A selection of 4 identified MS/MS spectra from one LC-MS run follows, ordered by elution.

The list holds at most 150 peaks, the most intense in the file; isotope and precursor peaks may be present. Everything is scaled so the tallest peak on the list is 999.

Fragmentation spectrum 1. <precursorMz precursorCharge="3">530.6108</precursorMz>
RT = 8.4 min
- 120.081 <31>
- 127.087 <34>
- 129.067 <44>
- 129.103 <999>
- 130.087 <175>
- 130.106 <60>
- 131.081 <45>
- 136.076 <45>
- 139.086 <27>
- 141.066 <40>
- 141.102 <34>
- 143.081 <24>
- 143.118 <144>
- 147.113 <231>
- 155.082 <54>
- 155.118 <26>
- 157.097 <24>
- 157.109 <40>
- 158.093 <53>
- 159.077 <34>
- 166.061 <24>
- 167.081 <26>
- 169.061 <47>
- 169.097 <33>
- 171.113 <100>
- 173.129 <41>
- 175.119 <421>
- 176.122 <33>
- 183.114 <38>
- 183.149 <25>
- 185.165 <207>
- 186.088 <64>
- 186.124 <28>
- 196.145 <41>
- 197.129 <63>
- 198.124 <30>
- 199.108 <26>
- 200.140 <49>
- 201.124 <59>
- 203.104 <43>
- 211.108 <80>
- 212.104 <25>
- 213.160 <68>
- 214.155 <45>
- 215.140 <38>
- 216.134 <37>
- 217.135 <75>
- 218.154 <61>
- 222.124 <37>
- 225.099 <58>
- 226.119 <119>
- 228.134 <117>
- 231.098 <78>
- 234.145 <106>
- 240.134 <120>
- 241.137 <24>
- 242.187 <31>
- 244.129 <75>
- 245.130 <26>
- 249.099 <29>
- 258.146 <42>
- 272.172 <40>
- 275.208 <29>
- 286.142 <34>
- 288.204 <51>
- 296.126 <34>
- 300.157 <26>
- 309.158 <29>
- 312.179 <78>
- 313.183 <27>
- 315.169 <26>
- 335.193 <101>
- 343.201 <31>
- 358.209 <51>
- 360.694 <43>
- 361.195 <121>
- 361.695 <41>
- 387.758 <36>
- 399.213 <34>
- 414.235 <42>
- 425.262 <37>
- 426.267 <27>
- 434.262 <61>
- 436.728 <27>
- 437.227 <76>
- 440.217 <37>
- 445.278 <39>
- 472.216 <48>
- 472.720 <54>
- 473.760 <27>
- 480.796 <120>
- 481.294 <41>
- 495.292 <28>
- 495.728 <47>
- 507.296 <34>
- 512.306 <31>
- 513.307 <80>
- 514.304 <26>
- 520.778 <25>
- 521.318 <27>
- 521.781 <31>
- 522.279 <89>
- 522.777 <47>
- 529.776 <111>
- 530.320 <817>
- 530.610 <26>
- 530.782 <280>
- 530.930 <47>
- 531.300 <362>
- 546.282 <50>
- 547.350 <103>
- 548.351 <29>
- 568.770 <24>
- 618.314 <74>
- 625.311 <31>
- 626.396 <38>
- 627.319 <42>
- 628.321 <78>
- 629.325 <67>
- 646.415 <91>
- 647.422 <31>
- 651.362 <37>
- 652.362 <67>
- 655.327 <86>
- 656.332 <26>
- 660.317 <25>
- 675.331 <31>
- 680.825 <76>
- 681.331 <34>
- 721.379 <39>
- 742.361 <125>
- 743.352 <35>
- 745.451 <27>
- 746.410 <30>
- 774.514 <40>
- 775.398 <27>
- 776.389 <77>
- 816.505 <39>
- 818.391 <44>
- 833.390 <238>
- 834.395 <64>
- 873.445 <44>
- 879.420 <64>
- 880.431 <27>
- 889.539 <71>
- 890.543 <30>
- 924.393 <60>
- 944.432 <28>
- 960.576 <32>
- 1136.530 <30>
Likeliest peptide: IVQIEQHSGASQHR [0.99]
Calculated monoisotopic mass: 1588.8070 Da
From protein: Intermembrane lipid transfer protein VPS13B (VPS13B, Q7Z7G8)
Order not fixed by the main ion series: I1-V2, E5-Q6, G9-Q12
Fragment matches: y1 +R = 175.119; y2 +H = 312.179; y6 = 655.327; y7 +S = 742.361; y8 +H = 879.420; y8^2 = 440.217; y10 +EQ = 1136.530; y10^2 = 568.770; y11^2 +I = 625.311; b2 +IV = 213.160; y1-H2O = 157.109; y1-NH3 = 158.093; y9-NH3^2 = 495.728; y12-NH3^2 = 680.825; a2 = 185.165; precursor^3 = 530.610; y1+i = 176.122; y2+i = 313.183; y6+i = 656.332; y12-NH3^2+i = 681.331; y8+i = 880.431

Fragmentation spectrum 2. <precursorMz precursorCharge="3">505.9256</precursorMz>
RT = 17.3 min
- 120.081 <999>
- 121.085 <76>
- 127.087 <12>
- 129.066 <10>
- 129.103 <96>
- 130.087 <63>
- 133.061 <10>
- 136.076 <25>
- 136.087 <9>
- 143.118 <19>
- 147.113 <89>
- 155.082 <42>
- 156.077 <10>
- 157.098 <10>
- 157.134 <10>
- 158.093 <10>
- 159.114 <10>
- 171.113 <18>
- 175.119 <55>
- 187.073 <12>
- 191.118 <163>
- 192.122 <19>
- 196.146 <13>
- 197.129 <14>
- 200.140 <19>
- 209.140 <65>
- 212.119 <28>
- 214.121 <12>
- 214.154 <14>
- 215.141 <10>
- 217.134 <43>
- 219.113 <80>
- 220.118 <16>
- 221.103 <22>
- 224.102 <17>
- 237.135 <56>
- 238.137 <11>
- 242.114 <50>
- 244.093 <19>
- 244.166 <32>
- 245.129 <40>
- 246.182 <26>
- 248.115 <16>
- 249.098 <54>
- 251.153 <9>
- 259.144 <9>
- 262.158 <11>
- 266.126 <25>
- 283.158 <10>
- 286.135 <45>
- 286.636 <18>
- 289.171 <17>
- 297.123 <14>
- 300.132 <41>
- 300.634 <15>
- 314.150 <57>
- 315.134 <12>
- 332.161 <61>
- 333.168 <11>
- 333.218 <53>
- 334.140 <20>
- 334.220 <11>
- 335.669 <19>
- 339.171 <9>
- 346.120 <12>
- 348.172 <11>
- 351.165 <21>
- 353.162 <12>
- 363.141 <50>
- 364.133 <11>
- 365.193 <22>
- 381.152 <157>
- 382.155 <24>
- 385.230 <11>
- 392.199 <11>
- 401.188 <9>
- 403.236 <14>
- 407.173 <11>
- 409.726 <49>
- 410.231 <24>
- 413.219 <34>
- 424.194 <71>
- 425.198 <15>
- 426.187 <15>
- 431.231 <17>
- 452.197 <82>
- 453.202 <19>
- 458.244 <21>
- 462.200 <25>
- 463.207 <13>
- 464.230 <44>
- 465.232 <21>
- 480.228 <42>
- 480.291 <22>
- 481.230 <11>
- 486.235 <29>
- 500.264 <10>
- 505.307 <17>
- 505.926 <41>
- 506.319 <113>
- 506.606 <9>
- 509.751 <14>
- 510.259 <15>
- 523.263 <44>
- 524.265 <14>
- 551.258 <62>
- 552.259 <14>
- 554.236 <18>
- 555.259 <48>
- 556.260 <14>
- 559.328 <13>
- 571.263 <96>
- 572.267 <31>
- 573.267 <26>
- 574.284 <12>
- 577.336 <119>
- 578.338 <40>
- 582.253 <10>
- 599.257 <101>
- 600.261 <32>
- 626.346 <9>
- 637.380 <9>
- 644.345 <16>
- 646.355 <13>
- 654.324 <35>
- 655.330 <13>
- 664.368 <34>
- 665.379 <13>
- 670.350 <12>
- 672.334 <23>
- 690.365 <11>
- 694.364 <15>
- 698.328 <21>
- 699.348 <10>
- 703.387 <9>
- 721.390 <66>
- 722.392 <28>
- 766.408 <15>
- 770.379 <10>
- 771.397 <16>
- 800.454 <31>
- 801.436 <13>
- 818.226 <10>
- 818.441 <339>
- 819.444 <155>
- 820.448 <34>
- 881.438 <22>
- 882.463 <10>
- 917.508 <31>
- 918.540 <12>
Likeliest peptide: FADQHVPGSPFSVK [0.99]
Calculated monoisotopic mass: 1514.7518 Da
From protein: Filamin-A (FLNA, P21333)
Order not fixed by the main ion series: F1-A2, P10-S12
Fragment matches: y1 +K = 147.113; y2 +V = 246.182; y5 +PFS = 577.336; y5^2 = 289.171; y6 +S = 664.368; y7 +G = 721.390; y8 +P = 818.441; y8^2 = 409.726; y9 +V = 917.508; b2 +FA = 219.113; b3 +D = 334.140; b4 +Q = 462.200; b5 +H = 599.257; b5^2 = 300.132; b6 +V = 698.328; y1-H2O = 129.103; y1-NH3 = 130.087; y5-H2O = 559.328; y6-H2O = 646.355; a2 = 191.118; a5 = 571.263; precursor^3 = 505.926; int PG-CO = 127.087; int PG = 155.082; int AD = 187.073; int VP = 197.129; int HV-CO = 209.140; int PF-CO = 217.134; int PGS-H2O = 224.102; int HV = 237.135; int PGS = 242.114; int DQ = 244.093; int PF = 245.129; int QH = 266.126; int SPF-H2O = 314.150; int SPF = 332.161; int QHV = 365.193; int DQH = 381.152; int PFSV = 431.231; int PGSPF = 486.235; int PGSPFS = 573.267; Imm-F = 120.081; Imm-F+i = 121.085; a2+i = 192.122; b2+i = 220.118; int HV+i = 238.137; b5^2+i = 300.634; int DQH+i = 382.155; y8^2+i = 410.231; b4+i = 463.207; a5+i = 572.267; y5+i = 578.338; b5+i = 600.261; y7+i = 722.392; y8+i = 819.444; y8+2i = 820.448

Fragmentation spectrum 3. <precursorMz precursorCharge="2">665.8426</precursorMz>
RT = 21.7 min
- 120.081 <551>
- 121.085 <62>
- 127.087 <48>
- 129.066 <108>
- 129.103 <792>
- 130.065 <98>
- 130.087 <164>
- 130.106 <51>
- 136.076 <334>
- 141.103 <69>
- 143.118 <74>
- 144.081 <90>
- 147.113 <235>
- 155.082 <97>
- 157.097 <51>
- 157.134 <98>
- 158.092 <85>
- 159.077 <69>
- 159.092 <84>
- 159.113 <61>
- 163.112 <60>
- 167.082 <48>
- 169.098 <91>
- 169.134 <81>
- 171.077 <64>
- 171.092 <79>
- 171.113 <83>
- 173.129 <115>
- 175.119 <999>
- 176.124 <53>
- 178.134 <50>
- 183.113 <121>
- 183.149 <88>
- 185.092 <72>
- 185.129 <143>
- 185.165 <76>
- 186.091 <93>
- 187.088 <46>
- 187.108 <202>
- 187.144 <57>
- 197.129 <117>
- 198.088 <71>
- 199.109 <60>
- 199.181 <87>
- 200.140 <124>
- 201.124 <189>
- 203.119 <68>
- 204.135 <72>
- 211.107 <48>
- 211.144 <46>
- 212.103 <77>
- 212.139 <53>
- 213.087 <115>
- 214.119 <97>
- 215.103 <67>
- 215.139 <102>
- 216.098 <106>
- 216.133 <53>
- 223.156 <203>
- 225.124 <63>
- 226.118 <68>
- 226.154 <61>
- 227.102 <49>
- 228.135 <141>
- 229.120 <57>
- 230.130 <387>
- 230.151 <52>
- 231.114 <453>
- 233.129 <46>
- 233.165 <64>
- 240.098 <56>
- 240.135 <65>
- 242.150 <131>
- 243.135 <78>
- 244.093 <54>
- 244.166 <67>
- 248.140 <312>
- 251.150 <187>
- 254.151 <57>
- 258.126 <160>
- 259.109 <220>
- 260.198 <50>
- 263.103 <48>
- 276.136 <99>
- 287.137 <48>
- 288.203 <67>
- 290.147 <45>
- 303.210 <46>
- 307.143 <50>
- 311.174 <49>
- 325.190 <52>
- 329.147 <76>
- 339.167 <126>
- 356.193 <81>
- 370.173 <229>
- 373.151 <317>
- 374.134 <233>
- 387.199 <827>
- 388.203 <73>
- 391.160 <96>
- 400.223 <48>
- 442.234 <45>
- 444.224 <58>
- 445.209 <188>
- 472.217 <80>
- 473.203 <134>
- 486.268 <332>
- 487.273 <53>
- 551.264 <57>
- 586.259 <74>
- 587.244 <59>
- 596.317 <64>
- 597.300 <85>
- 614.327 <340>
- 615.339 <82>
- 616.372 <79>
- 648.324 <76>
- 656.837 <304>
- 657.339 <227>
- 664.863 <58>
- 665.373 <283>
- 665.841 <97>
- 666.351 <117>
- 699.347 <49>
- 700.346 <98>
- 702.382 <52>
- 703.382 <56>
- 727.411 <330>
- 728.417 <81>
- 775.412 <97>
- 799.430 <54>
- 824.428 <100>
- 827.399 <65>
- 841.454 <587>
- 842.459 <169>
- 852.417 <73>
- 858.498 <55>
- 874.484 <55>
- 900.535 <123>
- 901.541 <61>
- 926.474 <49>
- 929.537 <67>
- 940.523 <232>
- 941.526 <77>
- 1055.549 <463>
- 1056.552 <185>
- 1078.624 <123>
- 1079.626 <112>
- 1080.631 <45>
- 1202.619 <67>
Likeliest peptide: QFDVNLQVPDR [0.99]
Calculated monoisotopic mass: 1329.6677 Da
From protein: Transport and Golgi organization protein 1 homolog (MIA3, Q5JRA6)
Order not fixed by the main ion series: none
Fragment matches: y1 +R = 175.119; y2 +D = 290.147; y3 +P = 387.199; y4 +V = 486.268; y5 +Q = 614.327; y6 +L = 727.411; y7 +N = 841.454; y8 +V = 940.523; y9 +D = 1055.549; y10 +F = 1202.619; b2 +QF = 276.136; b3 +D = 391.160; y1-NH3 = 158.092; y3-NH3 = 370.173; y5-H2O = 596.317; y5-NH3 = 597.300; y7-NH3 = 824.428; b2-H2O = 258.126; b2-NH3 = 259.109; b3-H2O = 373.151; b3-NH3 = 374.134; b4-H2O = 472.217; b4-NH3 = 473.203; b5-H2O = 586.259; b5-NH3 = 587.244; b6-H2O = 699.347; b7-H2O = 827.399; b8-H2O = 926.474; a2 = 248.140; precursor-H2O^2 = 656.837; precursor^2 = 665.841; int VP-CO = 169.134; int PD-CO = 185.092; int DV-CO = 187.108; int VP = 197.129; int NL-CO = 200.140; int PD = 213.087; int VN = 214.119; int DV = 215.103; int NL = 228.135; int LQ = 242.150; int FD = 263.103; int QVP = 325.190; int DVN = 329.147; int NLQ = 356.193; int DVNL = 442.234; Imm-F = 120.081; Imm-F+i = 121.085; y1+i = 176.124; y3+i = 388.203; y4+i = 487.273; precursor-H2O^2+i = 657.339; y6+i = 728.417; y7+i = 842.459; y8+i = 941.526; y9+i = 1056.552

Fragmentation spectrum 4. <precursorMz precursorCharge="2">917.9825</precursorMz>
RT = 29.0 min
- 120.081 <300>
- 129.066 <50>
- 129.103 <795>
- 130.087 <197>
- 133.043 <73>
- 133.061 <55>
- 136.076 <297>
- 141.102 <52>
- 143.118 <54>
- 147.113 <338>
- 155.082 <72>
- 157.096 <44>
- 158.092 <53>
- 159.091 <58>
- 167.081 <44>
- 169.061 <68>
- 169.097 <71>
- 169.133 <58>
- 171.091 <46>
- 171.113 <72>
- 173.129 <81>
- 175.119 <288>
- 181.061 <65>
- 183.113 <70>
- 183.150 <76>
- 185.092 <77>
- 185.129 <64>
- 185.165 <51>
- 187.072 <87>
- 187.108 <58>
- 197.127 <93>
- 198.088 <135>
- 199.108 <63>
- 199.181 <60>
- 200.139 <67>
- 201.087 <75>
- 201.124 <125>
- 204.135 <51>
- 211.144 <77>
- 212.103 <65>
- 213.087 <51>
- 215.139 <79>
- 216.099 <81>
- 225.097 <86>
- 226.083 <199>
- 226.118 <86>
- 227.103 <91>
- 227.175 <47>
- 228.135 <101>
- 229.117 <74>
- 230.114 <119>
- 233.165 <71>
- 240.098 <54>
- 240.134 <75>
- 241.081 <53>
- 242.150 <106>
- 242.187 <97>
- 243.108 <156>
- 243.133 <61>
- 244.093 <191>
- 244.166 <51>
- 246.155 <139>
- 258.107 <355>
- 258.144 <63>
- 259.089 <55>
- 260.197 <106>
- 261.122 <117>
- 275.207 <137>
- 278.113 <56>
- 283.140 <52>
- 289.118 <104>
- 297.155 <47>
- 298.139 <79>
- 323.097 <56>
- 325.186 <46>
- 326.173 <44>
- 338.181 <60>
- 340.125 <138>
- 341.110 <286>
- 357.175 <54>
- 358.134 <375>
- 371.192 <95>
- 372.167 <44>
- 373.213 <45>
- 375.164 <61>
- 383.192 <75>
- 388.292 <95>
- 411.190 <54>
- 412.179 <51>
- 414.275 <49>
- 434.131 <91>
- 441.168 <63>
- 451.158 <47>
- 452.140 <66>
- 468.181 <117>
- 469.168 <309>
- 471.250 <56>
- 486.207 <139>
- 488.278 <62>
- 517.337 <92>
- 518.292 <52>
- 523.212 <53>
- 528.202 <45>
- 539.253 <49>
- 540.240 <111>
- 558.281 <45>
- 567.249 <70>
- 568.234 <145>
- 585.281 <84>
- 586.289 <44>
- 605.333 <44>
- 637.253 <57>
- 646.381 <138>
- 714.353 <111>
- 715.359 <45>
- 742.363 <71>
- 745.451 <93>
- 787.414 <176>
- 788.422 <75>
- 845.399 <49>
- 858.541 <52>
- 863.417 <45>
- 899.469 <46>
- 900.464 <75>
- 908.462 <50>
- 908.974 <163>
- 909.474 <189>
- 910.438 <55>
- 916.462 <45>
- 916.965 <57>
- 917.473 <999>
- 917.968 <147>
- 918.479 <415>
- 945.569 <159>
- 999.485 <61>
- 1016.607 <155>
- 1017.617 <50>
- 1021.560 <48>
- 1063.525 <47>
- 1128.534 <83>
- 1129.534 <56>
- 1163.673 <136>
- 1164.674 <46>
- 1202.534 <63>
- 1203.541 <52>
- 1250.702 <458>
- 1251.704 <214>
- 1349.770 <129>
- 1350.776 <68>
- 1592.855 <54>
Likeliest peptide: QNDQVSFASLVEELKK [0.99]
Calculated monoisotopic mass: 1833.9472 Da
From protein: Kinectin (KTN1, Q86UP2)
Order not fixed by the main ion series: Q1-N2
Fragment matches: y1 +K = 147.113; y2 +K = 275.207; y3 +L = 388.292; y4 +E = 517.337; y5 +E = 646.381; y6 +V = 745.451; y7 +L = 858.541; y8 +S = 945.569; y9 +A = 1016.607; y10 +F = 1163.673; y11 +S = 1250.702; y12 +V = 1349.770; y14 +DQ = 1592.855; b2 +QN = 243.108; b3 +D = 358.134; y1-H2O = 129.103; y1-NH3 = 130.087; b2-H2O = 225.097; b2-NH3 = 226.083; b3-H2O = 340.125; b3-NH3 = 341.110; b4-H2O = 468.181; b4-NH3 = 469.168; b5-H2O = 567.249; b5-NH3 = 568.234; precursor-H2O^2 = 908.974; Imm-F = 120.081; precursor-H2O^2+i = 909.474; y9+i = 1017.617; y10+i = 1164.674; y11+i = 1251.704; y12+i = 1350.776

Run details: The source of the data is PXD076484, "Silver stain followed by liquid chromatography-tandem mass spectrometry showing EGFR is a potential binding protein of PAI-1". The analysed material came from Homo sapiens. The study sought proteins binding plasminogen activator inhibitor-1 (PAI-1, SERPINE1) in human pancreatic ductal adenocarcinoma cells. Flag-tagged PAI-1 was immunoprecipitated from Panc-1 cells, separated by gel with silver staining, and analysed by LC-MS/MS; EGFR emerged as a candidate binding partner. The sample: strain: Panc-1; material: pancreatic ductal adenocarcinoma cells; treatment: pull-down with bait Flag-PAI-1; extract: anti-Flag immunoprecipitate. Digest: trypsin. Instrument: Q Exactive Plus, HCD.